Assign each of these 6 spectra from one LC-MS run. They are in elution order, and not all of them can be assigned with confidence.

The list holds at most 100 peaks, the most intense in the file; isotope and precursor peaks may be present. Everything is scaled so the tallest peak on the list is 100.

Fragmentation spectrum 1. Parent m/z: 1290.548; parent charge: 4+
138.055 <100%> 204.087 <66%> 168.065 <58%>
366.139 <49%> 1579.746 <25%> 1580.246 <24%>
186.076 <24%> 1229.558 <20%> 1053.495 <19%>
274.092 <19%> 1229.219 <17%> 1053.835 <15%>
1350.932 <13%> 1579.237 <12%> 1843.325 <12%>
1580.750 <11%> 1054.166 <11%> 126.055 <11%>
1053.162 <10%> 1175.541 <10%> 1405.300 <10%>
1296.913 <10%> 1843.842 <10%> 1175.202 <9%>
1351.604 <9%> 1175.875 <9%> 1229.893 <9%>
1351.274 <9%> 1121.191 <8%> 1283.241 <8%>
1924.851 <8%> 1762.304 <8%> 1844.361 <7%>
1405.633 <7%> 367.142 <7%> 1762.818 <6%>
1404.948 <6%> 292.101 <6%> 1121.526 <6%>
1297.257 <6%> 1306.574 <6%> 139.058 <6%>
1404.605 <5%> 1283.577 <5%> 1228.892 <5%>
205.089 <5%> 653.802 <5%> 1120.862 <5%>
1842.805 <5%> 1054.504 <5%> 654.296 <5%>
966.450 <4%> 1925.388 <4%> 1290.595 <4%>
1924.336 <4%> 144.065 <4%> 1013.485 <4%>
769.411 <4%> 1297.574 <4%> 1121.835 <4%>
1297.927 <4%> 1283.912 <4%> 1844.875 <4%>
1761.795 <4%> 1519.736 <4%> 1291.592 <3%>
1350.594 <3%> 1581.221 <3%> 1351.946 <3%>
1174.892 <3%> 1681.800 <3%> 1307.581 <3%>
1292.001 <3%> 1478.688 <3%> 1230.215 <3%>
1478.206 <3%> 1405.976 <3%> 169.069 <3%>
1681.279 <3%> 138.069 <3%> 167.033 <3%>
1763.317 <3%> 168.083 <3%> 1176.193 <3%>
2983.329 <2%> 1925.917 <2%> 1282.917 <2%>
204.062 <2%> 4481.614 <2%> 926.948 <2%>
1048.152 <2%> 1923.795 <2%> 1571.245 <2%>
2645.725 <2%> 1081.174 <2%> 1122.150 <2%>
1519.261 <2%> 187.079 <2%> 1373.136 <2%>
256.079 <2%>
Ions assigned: no assignments
Peptide: not identified

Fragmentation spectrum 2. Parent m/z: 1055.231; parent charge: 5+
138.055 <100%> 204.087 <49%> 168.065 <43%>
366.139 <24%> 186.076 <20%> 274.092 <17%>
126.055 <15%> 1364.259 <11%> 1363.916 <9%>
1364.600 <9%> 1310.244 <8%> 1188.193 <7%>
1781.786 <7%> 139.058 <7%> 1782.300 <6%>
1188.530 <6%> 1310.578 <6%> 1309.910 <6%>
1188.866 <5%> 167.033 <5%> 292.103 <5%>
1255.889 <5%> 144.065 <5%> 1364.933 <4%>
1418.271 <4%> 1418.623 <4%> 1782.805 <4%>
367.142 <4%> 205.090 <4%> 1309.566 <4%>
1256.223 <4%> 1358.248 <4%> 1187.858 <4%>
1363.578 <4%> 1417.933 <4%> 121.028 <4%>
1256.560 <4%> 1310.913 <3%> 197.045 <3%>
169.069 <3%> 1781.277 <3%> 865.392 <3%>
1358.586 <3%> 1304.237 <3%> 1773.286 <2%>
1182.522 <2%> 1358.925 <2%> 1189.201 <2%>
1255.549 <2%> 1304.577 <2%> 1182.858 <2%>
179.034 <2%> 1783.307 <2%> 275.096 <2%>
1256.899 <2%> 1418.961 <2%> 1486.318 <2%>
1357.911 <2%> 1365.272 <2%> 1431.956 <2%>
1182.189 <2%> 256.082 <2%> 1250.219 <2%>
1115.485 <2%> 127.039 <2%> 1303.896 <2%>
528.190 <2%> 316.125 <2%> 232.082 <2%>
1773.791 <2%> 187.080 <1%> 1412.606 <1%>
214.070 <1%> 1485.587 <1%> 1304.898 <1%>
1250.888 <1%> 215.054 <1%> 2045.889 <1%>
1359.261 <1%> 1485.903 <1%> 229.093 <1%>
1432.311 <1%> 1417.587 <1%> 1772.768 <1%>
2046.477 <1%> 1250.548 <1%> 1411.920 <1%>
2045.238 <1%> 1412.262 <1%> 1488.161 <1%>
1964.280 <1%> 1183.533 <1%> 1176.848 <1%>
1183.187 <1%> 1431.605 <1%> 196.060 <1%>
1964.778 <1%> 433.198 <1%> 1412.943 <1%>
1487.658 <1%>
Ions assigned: no assignments
Peptide: none found

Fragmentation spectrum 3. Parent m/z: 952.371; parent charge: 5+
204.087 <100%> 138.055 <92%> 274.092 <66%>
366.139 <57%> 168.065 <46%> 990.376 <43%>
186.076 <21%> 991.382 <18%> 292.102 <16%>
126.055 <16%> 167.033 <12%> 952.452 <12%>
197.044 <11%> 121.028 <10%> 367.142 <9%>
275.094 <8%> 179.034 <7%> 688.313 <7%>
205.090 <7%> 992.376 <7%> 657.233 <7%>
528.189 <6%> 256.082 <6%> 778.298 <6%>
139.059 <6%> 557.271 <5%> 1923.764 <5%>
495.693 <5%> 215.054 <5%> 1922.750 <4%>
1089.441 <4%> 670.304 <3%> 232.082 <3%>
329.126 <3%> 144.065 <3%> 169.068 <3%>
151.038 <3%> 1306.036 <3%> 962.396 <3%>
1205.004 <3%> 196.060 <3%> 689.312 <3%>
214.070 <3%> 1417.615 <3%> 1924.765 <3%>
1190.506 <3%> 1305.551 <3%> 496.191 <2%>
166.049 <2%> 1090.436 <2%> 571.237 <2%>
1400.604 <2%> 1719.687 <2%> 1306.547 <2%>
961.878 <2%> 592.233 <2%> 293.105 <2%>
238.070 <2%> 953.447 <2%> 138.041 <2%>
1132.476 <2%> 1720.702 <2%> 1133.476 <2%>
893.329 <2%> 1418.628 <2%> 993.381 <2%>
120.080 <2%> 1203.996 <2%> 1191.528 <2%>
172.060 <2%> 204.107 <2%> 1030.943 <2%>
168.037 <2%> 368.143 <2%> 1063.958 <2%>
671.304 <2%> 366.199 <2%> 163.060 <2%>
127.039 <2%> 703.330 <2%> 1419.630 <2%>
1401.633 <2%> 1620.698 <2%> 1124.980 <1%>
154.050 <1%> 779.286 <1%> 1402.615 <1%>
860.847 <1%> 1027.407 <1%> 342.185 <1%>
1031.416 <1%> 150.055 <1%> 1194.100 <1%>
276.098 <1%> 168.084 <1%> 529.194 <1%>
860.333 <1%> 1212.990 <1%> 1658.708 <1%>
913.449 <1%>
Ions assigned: 204.087 HexNAc, 138.055 HexNAc fragment, 366.139 HexHexNAc, 168.065 HexNAc-2H2O, 990.376 y8, 186.076 HexNAc-H2O, 991.382 y8 isotope, 367.142 HexHexNAc isotope, 688.313 b6, 205.090 HexNAc isotope, 528.189 Hex2HexNAc, 778.298 y6, 139.059 HexNAc fragment isotope, 557.271 b5, 495.693 y8²⁺, 1089.441 y9, 670.304 b6-H2O, 329.126 b3-H2O, 144.065 HexNAc fragment, 169.068 HexNAc-2H2O isotope, 689.312 b6 isotope, 1417.615 b13, 1190.506 y10, 1305.551 Y1²⁺, 496.191 y8²⁺ isotope, 1090.436 y9 isotope, 1400.604 b13-NH3, 1719.687 y15, 592.233 y4, 1720.702 y15 isotope, 893.329 y7, 1418.628 b13 isotope, 1203.996 Y0²⁺, 1030.943 y18²⁺, 368.143 HexHexNAc 2nd isotope, 671.304 b6-H2O isotope, 1419.630 b13 2nd isotope, 342.185 int. PIM, 529.194 Hex2HexNAc isotope, 860.333 y15²⁺
Peptide: VSC(+57.02)PIMPC(+57.02)SNATVPDGEC(+57.02)C(+57.02)PR plus an N-glycan near 2351 Da; its composition is open
Match confidence: highly likely, 90%

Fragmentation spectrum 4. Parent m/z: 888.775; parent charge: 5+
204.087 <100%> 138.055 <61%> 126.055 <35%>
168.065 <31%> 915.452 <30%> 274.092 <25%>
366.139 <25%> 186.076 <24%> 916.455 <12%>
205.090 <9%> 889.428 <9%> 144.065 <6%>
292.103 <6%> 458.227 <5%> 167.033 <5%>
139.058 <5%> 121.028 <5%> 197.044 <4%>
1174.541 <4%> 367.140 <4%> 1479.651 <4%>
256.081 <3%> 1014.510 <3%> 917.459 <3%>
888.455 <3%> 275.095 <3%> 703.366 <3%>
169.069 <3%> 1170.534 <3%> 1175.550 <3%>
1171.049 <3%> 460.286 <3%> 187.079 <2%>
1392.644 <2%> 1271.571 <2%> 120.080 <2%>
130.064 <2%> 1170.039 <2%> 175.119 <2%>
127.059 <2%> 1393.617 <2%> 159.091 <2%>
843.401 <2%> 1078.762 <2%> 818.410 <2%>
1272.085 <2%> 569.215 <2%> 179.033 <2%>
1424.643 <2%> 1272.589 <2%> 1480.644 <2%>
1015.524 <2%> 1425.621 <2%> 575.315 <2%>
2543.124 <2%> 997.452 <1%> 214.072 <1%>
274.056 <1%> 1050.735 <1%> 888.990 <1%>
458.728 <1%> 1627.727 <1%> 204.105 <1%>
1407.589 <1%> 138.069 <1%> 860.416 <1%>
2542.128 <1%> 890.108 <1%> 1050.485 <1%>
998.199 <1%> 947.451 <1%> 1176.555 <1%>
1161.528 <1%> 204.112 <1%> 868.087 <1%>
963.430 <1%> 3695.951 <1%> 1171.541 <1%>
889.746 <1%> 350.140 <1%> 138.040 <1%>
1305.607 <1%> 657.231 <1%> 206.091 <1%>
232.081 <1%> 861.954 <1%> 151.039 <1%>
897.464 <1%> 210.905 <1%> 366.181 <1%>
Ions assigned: 204.087 HexNAc, 138.055 HexNAc fragment, 168.065 HexNAc-2H2O, 915.452 y8, 274.092 NeuAc-H2O, 366.139 HexHexNAc, 186.076 HexNAc-H2O, 916.455 y8 isotope, 205.090 HexNAc isotope, 144.065 HexNAc fragment, 292.103 NeuAc, 458.227 y8²⁺, 139.058 HexNAc fragment isotope, 1174.541 y10, 367.140 HexHexNAc isotope, 1479.651 y13, 1014.510 y9, 917.459 y8 2nd isotope, 275.095 NeuAc-H2O isotope, 703.366 y6, 169.069 HexNAc-2H2O isotope, 1170.534 Y0²⁺ isotope, 1175.550 y10 isotope, 460.286 y4, 187.079 HexNAc-H2O isotope, 1392.644 y12, 1271.571 Y1²⁺, 120.080 Imm-F, 1170.039 Y0²⁺, 175.119 y1, 843.401 b8-NH3, 818.410 y7, 1424.643 b13, 1480.644 y13 isotope, 575.315 y5, 2543.124 Y1 isotope, 458.728 y8²⁺ isotope, 1407.589 b13-NH3, 860.416 b8, 2542.128 Y1, 947.451 b9, 1176.555 y10 2nd isotope, 206.091 HexNAc 2nd isotope
Peptide: GLTFQQNASSMC(+57.02)VPDQDTAIR carrying about 2101 Da of N-glycan of unsettled composition
Match confidence: highly likely, 90%

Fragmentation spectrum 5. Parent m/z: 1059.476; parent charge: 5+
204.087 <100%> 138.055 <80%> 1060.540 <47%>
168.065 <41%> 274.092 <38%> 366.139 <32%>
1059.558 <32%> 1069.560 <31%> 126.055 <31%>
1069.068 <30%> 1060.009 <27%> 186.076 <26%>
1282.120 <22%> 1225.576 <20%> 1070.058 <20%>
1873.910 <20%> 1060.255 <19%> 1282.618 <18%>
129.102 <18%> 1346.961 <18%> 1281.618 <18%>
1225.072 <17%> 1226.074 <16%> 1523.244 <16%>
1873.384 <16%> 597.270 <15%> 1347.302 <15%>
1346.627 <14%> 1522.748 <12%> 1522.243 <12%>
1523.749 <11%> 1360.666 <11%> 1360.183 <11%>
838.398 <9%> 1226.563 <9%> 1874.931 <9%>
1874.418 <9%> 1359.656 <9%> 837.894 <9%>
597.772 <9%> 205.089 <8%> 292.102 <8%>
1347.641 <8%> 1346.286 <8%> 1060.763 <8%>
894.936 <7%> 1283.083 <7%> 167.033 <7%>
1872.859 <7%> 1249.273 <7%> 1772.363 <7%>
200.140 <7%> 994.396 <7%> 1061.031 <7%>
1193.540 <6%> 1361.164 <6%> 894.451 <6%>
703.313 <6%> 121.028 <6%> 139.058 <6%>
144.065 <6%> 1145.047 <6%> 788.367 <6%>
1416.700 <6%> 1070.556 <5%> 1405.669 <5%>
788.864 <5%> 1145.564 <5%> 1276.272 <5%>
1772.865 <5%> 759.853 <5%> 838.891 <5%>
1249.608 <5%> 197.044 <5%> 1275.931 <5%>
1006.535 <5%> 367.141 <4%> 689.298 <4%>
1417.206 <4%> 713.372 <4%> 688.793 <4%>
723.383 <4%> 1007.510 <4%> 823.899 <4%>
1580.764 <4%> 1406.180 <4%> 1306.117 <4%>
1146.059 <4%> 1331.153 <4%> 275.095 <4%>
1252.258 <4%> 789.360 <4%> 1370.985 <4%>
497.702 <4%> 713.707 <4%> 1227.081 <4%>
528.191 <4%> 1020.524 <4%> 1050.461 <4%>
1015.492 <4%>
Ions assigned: 204.087 HexNAc, 138.055 HexNAc fragment, 168.065 HexNAc-2H2O, 274.092 NeuAc-H2O, 366.139 HexHexNAc, 186.076 HexNAc-H2O, 129.102 y1-H2O, 205.089 HexNAc isotope, 292.102 NeuAc, 139.058 HexNAc fragment isotope, 144.065 HexNAc fragment, 1405.669 y26²⁺, 1006.535 y9, 367.141 HexHexNAc isotope, 723.383 y6, 1406.180 y26²⁺ isotope, 275.095 NeuAc-H2O isotope, 528.191 Hex2HexNAc
Peptide: SLGNVN(+1751.62)FTVSAEALESQELC(+57.02)GTEVPSVPEHGRK
Match confidence: highly likely, 90%
Theoretical neutral mass: 5292.3397 Da | Organism: Homo sapiens | Order not fixed by the main ion series: S1-F7, T8-V24, P25-V27, P28-K33

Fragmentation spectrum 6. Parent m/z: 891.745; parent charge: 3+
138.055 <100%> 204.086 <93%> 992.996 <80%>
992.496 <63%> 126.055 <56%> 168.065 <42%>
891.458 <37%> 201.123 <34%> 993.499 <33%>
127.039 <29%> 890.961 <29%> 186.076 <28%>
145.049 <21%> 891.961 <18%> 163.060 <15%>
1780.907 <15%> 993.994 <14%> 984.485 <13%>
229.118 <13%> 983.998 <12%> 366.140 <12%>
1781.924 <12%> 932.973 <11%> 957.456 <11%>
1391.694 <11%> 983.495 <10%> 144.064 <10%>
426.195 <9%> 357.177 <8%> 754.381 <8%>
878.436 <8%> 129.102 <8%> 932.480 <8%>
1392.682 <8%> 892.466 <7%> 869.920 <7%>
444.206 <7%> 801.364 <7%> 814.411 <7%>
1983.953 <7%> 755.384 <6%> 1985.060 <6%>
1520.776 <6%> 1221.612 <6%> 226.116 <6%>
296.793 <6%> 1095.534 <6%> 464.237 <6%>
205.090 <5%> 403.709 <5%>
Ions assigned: 138.055 HexNAc fragment, 204.086 HexNAc, 992.996 Y1²⁺ isotope, 992.496 Y1²⁺, 168.065 HexNAc-2H2O, 201.123 a2, 993.499 Y1²⁺ 2nd isotope, 186.076 HexNAc-H2O, 1780.907 Y0, 993.994 Y1²⁺ 3rd isotope, 229.118 b2, 366.140 HexHexNAc, 1781.924 Y0 isotope, 1391.694 b12, 144.064 HexNAc fragment, 426.195 b4-H2O, 357.177 b3, 754.381 y6, 129.102 y1-H2O, 444.206 b4, 801.364 b7, 1983.953 Y1, 755.384 y6 isotope, 1520.776 b13, 205.090 HexNAc isotope
Peptide: DLQSLEDILHQVEN(+892.32)K
Match confidence: highly likely, 90%
Theoretical neutral mass: 2672.2175 Da | Organism: Homo sapiens | Order not fixed by the main ion series: D1-L2, L5-D7, H10-V12, N14-K15

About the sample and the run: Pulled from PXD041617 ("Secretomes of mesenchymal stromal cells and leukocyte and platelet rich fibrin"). Species: Homo sapiens. Conditioned media (48 h supplement-free culture or L-PRF), 3 kDa ultrafiltration, BCA assay, 10 µg protein trypsin digested; 0.5 µg peptides on Ultimate 3000 nano-LC with Orbitrap Exploris 480, label-free quantitation. Sample details: material: L-PRF conditioned medium; extract: conditioned medium, 3 kDa ultrafiltration. The digestion used trypsin. Fragmentation by HCD.